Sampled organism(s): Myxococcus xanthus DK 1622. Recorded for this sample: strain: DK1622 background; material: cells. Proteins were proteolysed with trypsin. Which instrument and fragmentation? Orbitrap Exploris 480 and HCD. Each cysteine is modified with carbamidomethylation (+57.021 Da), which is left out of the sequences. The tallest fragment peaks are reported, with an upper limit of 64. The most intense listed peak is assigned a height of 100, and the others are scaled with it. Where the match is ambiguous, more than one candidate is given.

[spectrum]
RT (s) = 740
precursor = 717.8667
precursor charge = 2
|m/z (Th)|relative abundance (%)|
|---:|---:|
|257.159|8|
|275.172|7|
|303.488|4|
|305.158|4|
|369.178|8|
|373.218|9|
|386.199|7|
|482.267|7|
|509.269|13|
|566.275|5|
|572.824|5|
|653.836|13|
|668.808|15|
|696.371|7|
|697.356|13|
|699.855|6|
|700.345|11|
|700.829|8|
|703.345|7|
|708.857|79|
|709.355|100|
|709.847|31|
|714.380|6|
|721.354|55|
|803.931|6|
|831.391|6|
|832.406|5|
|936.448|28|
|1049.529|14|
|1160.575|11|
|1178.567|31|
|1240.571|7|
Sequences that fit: {"QKELSQPDSFQK": "99%"}
Elemental formula: C62H99N17O22
Monoisotopic mass: 1433.7151 Da
Mass error: +2.6 ppm
Explained intensity: 79%
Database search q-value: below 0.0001
Taxon: Myxococcus xanthus
Order not shown by the fragments: S5-Q6, P7-D8, S9-F10, Q11-K12
Peak identities: {"275.17": "y2", "509.27": "y4", "721.35": "y6", "936.45": "y8", "1049.53": "y9", "1178.57": "y10", "653.84": "y11 2+", "257.16": "b2", "386.20": "b3", "714.38": "b6", "1160.58": "b10", "703.35": "y6-H2O", "831.39": "y7-H2O", "369.18": "b3-NH3", "482.27": "b4-NH3", "696.37": "b6-H2O", "697.36": "b6-NH3", "708.86": "prec-H2O 2+", "709.36": "prec-NH3 2+"}